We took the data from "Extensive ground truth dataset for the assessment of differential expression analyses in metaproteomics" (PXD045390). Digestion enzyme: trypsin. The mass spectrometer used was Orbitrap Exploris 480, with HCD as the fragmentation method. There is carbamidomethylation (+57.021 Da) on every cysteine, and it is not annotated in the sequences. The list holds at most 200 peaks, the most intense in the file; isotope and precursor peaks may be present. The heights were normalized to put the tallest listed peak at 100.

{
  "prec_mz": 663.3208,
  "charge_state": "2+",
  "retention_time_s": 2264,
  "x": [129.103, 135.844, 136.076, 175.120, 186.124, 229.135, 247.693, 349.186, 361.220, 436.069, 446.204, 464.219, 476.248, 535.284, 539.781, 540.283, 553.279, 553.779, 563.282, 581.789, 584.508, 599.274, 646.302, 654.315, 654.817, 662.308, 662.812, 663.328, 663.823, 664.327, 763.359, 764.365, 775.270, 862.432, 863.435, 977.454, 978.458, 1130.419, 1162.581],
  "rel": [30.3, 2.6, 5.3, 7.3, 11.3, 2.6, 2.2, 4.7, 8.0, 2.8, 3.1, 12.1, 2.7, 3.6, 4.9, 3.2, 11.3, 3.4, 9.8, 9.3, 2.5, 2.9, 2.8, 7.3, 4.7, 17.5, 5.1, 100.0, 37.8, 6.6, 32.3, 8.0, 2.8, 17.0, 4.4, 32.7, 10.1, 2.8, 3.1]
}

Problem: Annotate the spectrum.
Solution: immonium Y = 136.08; y1 = 175.12; int. GK = 186.12; b3 = 349.19; y3 = 361.22; b4-H2O = 446.20; b4 = 464.22; y4 = 476.25; a5 = 535.28; y10^2 = 553.28; y10^2 iso1 = 553.78; b5 = 563.28; y11^2 = 581.79; prec-H2O^2 = 654.32; prec-H2O^2 iso1 = 654.82; y7 = 763.36; y7 iso1 = 764.37; y8 = 862.43; y8 iso1 = 863.44; y9 = 977.45; y9 iso1 = 978.46; y11 = 1162.58

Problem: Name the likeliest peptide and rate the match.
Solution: YGKDVTGEDVSR - firm

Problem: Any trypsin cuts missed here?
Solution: Yes; the enzyme missed 1, after K3.

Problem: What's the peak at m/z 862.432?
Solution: The signal at m/z 862.432 corresponds to y8, namely the last 8 residues (VTGEDVSR), charge 1+.

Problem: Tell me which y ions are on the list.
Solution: y1, y3, y4, y7, y8, y9, y10 and y11.